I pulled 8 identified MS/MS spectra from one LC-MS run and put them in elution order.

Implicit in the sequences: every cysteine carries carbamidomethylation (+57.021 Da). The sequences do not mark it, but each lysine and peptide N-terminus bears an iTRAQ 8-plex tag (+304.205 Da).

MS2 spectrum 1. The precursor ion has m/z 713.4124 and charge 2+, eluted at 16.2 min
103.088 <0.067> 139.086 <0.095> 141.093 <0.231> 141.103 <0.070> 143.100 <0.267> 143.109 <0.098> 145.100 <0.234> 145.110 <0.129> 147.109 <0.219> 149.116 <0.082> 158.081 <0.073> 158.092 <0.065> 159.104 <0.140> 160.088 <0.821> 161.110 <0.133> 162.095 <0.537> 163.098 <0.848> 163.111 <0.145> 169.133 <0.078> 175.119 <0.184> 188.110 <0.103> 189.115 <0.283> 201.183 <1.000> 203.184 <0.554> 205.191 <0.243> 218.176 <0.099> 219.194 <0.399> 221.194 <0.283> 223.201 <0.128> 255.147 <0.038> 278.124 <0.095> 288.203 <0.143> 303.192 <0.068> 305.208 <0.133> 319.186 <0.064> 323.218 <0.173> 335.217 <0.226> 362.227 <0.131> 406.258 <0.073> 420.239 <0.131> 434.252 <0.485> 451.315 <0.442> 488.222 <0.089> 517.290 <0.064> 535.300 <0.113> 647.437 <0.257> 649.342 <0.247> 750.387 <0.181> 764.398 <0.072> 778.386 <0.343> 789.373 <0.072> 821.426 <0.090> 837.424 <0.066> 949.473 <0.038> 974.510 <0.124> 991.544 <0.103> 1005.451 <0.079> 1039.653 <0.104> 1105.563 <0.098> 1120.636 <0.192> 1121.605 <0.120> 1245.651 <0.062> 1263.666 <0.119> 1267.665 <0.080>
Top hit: ETNEPVK picked at isotope +1 (high, 90%)
Modifications: only the fixed ones
Backbone bonds with an ion: 5 of 6
Taxon: Homo sapiens
Interpreted peaks: a1 (406.258); b1 (434.252); y1 (451.315); b2-H2O (517.290); b2 (535.300); y3 (647.437); b3 (649.342); a4 (750.387); b4 (778.386); b6 (974.510)

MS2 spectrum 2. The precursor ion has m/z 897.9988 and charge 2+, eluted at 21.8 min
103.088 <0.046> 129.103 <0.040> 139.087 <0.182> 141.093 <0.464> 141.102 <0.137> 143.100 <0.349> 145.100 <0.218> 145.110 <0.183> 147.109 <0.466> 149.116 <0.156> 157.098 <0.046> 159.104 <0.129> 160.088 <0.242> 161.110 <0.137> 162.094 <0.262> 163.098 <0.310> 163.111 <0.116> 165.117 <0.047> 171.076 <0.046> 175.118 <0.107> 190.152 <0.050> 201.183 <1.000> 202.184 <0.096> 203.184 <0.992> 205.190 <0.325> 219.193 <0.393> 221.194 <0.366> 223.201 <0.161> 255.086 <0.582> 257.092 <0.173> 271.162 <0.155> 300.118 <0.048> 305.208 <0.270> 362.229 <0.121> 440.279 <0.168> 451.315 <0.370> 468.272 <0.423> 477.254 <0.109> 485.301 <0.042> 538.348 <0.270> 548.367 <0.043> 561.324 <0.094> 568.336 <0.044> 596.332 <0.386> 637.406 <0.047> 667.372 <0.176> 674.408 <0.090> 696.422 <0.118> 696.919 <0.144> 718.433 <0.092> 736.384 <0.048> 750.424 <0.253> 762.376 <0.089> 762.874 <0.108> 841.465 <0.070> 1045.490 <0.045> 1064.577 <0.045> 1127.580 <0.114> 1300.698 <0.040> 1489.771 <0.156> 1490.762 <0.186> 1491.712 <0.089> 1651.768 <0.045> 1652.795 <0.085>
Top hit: YQASTSNTVSK picked at isotope +1 (very high, 98%)
Modifications: only the fixed ones
Backbone bonds with an ion: 5 of 10
Taxon: Homo sapiens
Interpreted peaks: a1 (440.279); y1 (451.315); b1 (468.272); y2 (538.348); a2 (568.336); b2 (596.332); b3 (667.372); b4-H2O (736.384)

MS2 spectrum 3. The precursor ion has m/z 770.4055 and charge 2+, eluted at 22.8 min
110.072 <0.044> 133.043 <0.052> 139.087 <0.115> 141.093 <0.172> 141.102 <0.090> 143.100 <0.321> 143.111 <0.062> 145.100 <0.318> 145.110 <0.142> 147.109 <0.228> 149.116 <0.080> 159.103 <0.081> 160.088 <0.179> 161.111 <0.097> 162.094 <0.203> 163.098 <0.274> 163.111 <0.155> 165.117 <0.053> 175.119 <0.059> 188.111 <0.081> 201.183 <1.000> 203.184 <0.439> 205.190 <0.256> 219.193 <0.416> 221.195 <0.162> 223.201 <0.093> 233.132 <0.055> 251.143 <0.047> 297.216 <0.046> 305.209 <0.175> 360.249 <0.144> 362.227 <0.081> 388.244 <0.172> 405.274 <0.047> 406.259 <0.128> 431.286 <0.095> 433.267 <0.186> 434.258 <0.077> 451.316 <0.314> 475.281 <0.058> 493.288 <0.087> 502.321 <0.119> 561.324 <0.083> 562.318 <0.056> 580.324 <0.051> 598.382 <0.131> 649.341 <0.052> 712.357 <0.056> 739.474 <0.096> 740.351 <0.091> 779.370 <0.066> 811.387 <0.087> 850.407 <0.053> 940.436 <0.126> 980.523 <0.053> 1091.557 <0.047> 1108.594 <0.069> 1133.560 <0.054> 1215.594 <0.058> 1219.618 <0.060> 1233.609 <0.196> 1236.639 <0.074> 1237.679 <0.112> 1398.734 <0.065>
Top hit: TSSCAEFK picked at isotope +2 (high, 90%)
Modifications: only the fixed ones
Backbone bonds with an ion: 7 of 7
Taxon: Homo sapiens
Interpreted peaks: imm C(cam) (133.043); whole tag (305.209); b1 (406.259); y1 (451.316); b2-H2O (475.281); b2 (493.288); b3 (580.324); y2 (598.382); a4 (712.357); b4 (740.351); b5 (811.387); b6 (940.436)

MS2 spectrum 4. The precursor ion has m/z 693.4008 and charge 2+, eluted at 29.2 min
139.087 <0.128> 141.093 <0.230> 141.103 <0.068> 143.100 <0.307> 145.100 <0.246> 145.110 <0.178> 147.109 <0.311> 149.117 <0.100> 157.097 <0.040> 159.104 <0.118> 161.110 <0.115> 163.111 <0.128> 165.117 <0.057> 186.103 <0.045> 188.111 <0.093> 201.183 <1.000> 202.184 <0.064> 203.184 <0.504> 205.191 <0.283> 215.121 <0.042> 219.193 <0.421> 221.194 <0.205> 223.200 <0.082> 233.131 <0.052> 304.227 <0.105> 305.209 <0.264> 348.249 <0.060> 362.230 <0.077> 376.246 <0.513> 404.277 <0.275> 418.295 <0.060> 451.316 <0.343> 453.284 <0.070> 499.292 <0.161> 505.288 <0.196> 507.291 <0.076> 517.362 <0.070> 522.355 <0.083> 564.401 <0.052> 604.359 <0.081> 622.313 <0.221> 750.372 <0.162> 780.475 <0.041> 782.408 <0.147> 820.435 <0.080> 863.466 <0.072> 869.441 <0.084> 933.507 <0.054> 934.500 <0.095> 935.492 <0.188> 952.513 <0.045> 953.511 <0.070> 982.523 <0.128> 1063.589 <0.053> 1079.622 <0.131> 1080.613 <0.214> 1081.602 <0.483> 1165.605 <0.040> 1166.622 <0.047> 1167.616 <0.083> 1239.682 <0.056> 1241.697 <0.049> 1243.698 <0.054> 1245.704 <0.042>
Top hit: AMDQLAK picked at isotope +1 (high, 90%)
Modifications: only the fixed ones
Backbone bonds with an ion: 6 of 6
Taxon: Homo sapiens
Interpreted peaks: a1 (348.249); b1 (376.246); y1 (451.316); y6(2+) (505.288); b2 (507.291); y2 (522.355); b3 (622.313); b4 (750.372); b5 (863.466); b6 (934.500)

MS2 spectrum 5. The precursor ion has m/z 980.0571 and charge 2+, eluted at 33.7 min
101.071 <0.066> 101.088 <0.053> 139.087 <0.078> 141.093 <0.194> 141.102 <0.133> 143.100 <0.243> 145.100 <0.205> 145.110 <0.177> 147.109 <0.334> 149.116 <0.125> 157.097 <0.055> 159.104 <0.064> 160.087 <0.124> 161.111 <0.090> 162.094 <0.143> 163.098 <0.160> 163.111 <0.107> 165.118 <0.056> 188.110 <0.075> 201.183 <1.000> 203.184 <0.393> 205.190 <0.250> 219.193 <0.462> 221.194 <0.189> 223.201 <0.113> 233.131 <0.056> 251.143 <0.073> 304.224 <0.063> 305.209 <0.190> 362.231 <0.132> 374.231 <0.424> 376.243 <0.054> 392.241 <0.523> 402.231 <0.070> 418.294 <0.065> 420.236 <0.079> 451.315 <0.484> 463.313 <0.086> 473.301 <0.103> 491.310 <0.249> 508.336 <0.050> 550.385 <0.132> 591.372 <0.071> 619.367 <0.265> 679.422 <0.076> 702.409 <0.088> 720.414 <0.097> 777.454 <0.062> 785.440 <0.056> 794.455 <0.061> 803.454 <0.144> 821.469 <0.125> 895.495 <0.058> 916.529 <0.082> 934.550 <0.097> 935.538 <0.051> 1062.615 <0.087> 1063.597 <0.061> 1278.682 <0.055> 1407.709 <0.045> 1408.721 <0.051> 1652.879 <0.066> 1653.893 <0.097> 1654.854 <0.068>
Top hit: SVQTTLQTDEVK picked at isotope +2 (very high, 99%)
Modifications: only the fixed ones
Backbone bonds with an ion: 11 of 11
Interpreted peaks: imm Q (101.071); whole tag (305.209); b1 (392.241); y1 (451.315); a2 (463.313); b2-H2O (473.301); b2 (491.310); y2 (550.385); a3 (591.372); b3 (619.367); y3 (679.422); b4-H2O (702.409); b4 (720.414); y4 (794.455); b5-H2O (803.454); b5 (821.469); y5 (895.495); b6-H2O (916.529); b6 (934.550); b7 (1062.615); b9 (1278.682); b10 (1407.709); b10 M+1 (1408.721)

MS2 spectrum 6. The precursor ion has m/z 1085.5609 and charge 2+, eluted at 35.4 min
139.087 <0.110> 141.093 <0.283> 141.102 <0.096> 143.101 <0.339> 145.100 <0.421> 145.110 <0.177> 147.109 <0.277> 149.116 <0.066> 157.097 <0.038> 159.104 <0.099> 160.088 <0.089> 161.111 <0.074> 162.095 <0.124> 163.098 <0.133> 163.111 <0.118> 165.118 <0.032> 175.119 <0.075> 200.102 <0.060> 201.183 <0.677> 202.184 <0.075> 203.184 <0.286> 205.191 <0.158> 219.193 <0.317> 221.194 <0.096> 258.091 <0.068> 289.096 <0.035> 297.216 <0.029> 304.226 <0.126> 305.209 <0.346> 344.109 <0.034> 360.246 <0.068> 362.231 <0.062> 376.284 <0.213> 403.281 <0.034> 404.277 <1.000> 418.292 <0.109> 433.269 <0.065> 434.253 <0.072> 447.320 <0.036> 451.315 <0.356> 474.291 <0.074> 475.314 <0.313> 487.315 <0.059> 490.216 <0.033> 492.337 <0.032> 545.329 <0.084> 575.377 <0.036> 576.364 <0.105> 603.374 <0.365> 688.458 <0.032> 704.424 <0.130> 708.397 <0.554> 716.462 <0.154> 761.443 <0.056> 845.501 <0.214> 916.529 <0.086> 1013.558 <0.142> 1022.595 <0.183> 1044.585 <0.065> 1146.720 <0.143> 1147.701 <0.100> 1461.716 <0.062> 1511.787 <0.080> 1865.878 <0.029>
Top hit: VAQLEAQCQEPCK picked at isotope +1 (very high, 99%)
Modifications: only the fixed ones
Backbone bonds with an ion: 9 of 12
Taxon: Homo sapiens
Interpreted peaks: whole tag (305.209); a1 (376.284); b1 (404.277); a2 (447.320); y1 (451.315); b2 (475.314); a3 (575.377); b3 (603.374); a4 (688.458); y3 (708.397); b4 (716.462); b5 (845.501); b6 (916.529); b7 (1044.585); b10 (1461.716)

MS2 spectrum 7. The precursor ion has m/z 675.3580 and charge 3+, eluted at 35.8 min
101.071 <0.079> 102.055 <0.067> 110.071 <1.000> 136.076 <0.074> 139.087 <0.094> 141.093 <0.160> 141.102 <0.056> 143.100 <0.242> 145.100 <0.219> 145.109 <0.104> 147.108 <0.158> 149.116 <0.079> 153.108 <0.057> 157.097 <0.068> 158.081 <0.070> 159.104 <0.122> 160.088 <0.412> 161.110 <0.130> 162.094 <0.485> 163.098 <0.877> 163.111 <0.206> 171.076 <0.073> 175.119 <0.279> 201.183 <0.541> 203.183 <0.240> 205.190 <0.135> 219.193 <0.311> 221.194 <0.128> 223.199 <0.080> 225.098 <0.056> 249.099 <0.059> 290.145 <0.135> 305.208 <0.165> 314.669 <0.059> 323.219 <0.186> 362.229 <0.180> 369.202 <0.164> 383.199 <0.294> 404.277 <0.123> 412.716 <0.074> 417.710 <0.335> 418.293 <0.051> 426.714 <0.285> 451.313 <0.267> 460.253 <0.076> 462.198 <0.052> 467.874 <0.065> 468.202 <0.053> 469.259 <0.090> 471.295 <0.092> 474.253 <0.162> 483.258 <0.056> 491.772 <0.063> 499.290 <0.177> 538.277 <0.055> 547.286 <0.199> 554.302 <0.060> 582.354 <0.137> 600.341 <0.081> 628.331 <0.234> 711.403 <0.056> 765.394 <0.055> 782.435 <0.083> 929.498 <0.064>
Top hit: GHEHSIQFAEMK picked at isotope +2 (very high, 98%)
Modifications: only the fixed ones
Backbone bonds with an ion: 11 of 11
Taxon: Homo sapiens
Interpreted peaks: imm Q (101.071); imm E (102.055); imm H (110.071); whole tag (305.208); b3(2+) (314.669); b1 (362.229); b4(2+) (383.199); b5-H2O(2+) (417.710); b5(2+) (426.714); y1 (451.313); internal IQFA (460.253); a2 (471.295); b6-H2O(2+) (474.253); b6(2+) (483.258); b2 (499.290); b7-H2O(2+) (538.277); b7(2+) (547.286); y2 (582.354); a3 (600.341); b3 (628.331); y3 (711.403); b4 (765.394); y4 (782.435); y5 (929.498)

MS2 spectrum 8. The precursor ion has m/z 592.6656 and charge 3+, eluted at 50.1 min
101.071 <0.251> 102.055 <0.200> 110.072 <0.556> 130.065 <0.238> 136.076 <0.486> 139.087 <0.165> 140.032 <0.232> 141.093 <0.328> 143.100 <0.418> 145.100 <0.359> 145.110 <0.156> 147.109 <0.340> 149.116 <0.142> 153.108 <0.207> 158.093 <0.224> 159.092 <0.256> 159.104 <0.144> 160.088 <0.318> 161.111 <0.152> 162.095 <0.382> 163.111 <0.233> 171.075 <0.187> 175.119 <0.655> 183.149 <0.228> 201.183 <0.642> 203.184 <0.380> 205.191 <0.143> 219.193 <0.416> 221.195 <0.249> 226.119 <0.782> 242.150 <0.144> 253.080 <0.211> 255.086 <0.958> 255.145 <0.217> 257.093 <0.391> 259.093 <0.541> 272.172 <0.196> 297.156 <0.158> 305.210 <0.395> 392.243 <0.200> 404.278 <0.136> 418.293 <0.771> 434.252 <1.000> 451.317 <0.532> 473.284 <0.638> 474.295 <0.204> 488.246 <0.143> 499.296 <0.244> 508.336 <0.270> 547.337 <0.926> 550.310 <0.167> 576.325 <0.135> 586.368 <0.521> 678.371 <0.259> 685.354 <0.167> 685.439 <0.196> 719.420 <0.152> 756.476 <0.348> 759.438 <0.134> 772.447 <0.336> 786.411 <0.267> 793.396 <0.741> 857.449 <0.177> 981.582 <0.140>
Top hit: SSAQDPQAVLGALGR picked at isotope +2 (very high, 99%)
Modifications: only the fixed ones
Backbone bonds with an ion: 9 of 14
Taxon: Homo sapiens
Interpreted peaks: imm Q (101.071); y1-NH3 (158.093); y1 (175.119); internal LGA (242.150); internal PQA (297.156); b1 (392.243); y9-NH3(2+) (434.252); y5 (473.284); b3 (550.310); y6 (586.368); b4 (678.371); y7 (685.439); y8 (756.476); b5 (793.396); y10 (981.582)

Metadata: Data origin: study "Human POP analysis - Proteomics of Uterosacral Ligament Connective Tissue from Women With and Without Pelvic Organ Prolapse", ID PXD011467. The analysed material came from Homo sapiens. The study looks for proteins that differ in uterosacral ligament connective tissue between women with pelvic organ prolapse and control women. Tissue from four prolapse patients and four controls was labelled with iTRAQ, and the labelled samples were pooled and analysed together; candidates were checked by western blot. Sample details: material: uterosacral ligament connective tissue. For digestion, trypsin was used. MS used: Q Exactive.